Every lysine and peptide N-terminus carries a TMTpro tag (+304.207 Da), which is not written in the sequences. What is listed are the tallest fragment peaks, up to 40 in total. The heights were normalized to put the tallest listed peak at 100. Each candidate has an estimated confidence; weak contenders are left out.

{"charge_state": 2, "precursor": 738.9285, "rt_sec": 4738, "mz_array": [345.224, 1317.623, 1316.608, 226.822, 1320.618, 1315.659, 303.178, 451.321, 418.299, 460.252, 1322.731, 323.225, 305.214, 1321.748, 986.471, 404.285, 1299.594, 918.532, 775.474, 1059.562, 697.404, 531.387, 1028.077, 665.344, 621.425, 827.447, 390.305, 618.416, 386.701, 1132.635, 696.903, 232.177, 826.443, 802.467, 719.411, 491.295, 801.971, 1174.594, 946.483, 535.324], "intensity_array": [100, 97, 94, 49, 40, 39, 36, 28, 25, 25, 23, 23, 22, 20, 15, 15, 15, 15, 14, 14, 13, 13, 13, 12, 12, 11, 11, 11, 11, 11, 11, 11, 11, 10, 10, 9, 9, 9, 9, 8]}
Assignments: y3 +GIR = 345.224, y4 +N[+0.9840] = 460.252, y8 = 946.483, y9 +I = 1059.562, b1 +I = 418.299, b2 +I = 531.387, b3 +S = 618.416, b5 +WN = 918.532, b7 +VN[+0.9840] = 1132.635, a1 = 390.305, tag ion = 305.214
Candidates, best first:
1. IISWNVN[+0.9840]GIR (tentative, 50%)
2. LISWNVN[+0.9840]GLR (tentative, 50%)
Mass alone cannot separate the I and L versions.

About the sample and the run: Digest: trypsin. Acquired on Orbitrap Fusion Lumos.